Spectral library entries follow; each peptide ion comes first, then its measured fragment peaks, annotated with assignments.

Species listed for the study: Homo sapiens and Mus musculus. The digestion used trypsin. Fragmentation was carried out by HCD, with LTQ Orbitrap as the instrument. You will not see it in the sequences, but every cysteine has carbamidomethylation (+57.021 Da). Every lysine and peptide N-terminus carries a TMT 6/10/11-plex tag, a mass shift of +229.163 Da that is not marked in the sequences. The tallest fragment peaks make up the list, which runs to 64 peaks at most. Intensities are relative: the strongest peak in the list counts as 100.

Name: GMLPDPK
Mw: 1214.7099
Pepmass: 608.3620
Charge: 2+
mass_to_charge: [110.071,120.081,136.076,158.092,173.149,175.119,175.156,176.159,178.346,178.353,186.153,188.159,198.076,213.087,215.102,230.170,248.180,257.161,259.196,287.192,307.129,315.203,315.259,316.201,317.203,318.212,319.210,335.123,343.254,359.213,376.276,383.176,386.260,390.237,410.207,418.232,421.256,472.326,473.223,473.329,475.238,477.323,503.321,531.316,555.333,576.307,587.666,588.355,590.265,597.281,671.411,685.407,721.444,743.396,773.424,809.359,993.481,994.480,996.491,997.487,1057.591,1058.590,1060.600,1061.596]
abundance: [6,5,2,3,2,10,1,2,5,2,2,3,2,2,1,38,5,2,2,9,1,4,2,1,2,3,2,3,2,1,14,3,1,13,2,30,4,1,6,100,1,2,11,20,1,8,2,1,5,1,3,8,1,44,1,1,1,1,2,3,3,4,2,3]
label: [null,null,null,null,null,null,null,null,null,null,null,null,null,"internal-PD",null,"cleaved tag",null,null,"a1","b1",null,null,null,null,null,null,null,null,null,null,"y1",null,null,"a2",null,"b2",null,null,null,"y2",null,null,"a3","b3",null,null,null,"y3",null,null,null,"y4",null,"b5",null,null,null,null,null,null,null,null,null,null]
Certainty: secure, 99%

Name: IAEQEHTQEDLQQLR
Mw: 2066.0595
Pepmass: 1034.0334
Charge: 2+
mass_to_charge: [110.071,158.092,173.149,175.119,176.159,178.349,186.152,188.159,221.103,230.113,230.170,239.113,240.097,242.149,257.124,258.108,267.108,271.176,288.202,315.259,343.254,353.181,370.208,381.224,386.296,399.234,414.291,416.261,455.253,469.250,474.182,478.203,496.213,510.768,515.338,519.773,543.333,544.319,560.359,567.250,595.245,611.240,643.396,648.324,657.402,671.391,696.830,705.837,755.404,772.433,800.433,852.382,901.470,909.496,937.491,1029.528,1130.576,1267.634,1396.674,1410.663,1524.731,1653.778,1724.811,1909.930]
abundance: [13,9,5,24,3,11,6,6,4,5,100,9,5,8,4,4,5,5,5,33,35,4,6,4,5,4,21,5,3,8,4,4,4,5,10,6,30,6,8,4,4,8,9,4,64,23,7,15,4,25,34,3,5,8,12,8,14,16,5,6,5,3,10,4]
label: ["immonium H","y1-NH3",null,"y1",null,null,null,null,"internal-HT-H2O","internal-TQ","cleaved tag","internal-HT","internal-EQ-H2O","internal-LQ","internal-QQ","internal-EQ","internal-EH","y2-NH3","y2","a1","b1",null,"internal-LQQ",null,"a2","y3-NH3","b2","y3",null,null,"internal-TQED",null,"internal-QEHT","b7-H2O++","a3","b7++","b3","y4",null,null,null,null,"a4","b9++","y5","b4","b10-H2O++","b10++","y6-NH3","y6","b5",null,"y7","a6","b6","y8","y9","y10","y11","b10","y12","y13","y14",null]
Certainty: secure, 99%

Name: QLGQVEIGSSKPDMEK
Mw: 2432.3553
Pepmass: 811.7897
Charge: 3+
mass_to_charge: [155.081,172.108,173.149,178.347,178.353,186.087,186.152,188.159,201.086,229.118,230.170,247.196,248.180,259.092,283.139,299.171,330.129,330.233,345.197,354.176,358.228,376.275,442.249,471.312,475.343,503.265,505.317,528.333,588.427,590.297,602.023,628.396,636.357,645.292,647.318,656.391,717.469,734.350,737.426,748.456,751.380,755.459,780.445,846.511,848.435,849.376,884.501,900.008,908.413,917.548,918.397,936.408,997.585,1046.590,1071.530,1090.483,1139.120,1139.618,1145.658,1218.539,1289.578,1401.758,1404.764,1405.765]
abundance: [6,13,8,16,5,5,5,6,6,6,100,4,6,5,27,5,5,14,26,7,29,62,5,9,42,5,4,8,18,5,4,6,19,12,7,16,12,8,7,5,5,8,39,10,25,39,14,5,9,10,16,49,4,9,5,5,5,8,5,8,5,7,5,6]
label: [null,null,null,null,null,null,null,null,null,null,"cleaved tag",null,null,null,null,"internal-LGQ",null,"a1",null,null,"b1","y1",null,"b2",null,null,"y2","b3",null,null,null,"a4","y3",null,null,"b4",null,"y4-NH3",null,null,"y4","b5",null,null,"y5",null,"b6",null,null,null,null,null,"b7",null,null,null,null,null,null,null,null,null,null,null]
Certainty: secure, 99%